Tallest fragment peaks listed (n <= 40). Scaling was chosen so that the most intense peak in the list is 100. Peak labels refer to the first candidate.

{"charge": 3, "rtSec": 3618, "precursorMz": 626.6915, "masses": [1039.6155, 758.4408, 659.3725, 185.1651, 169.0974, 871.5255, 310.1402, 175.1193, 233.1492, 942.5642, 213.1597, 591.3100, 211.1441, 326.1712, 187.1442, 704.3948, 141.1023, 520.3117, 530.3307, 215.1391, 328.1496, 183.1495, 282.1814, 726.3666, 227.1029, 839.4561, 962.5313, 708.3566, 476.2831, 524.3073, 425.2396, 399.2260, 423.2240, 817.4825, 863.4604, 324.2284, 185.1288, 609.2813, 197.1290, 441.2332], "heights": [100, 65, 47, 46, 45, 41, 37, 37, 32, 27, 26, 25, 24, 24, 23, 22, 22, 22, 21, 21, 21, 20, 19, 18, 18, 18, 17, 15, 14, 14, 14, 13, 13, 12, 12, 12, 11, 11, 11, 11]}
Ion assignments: 175.1193: y1 +R; 530.3307: y4 +ELL; 659.3725: y5 +E; 758.4408: y6 +V; 871.5255: y7 +I; 942.5642: y8 +A; 1039.6155: y9 +P; 520.3117: y9++; 213.1597: b2 +IV; 399.2260: b4 +AD; 726.3666: b7 +PET; 839.4561: b8 +I; 708.3566: b7-H2O; 185.1651: a2; 141.1023: internal PA-CO; 169.0974: internal PA; 183.1495: internal IP-CO; 185.1288: internal AI; 187.1442: internal TI-CO; 197.1290: internal TI-H2O; 211.1441: internal IP; 215.1391: internal TI; 227.1029: internal PE; 282.1814: internal IPA; 310.1402: internal PET-H2O; 328.1496: internal PET; 441.2332: internal PETI
Suggested sequence: IVADPETIPAIVEELLR [99%]
Modified residues: none
Theoretical neutral mass: 1877.0510 Da
Bonds covered: 10 of 16
Protein's organism: Frankia alni
Residues whose order the peaks leave open: I1-V2, A3-D4, P5-T7, E14-L16
Further peaks fit a co-eluting peptide: LVELGHDVVVLLDSITR, 3+, precursor 626.70. Ions: 476.2831: y4; 591.3100: y5; 704.3948: y6; 817.4825: y7; 863.4604: b8; 962.5313: b9

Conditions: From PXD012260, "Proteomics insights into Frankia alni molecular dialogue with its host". The sample is from Frankia alni ACN14a. Experimental condition: strain: ACN14a. The peptides result from digestion with trypsin. Tandem mass spectra were obtained on Q Exactive.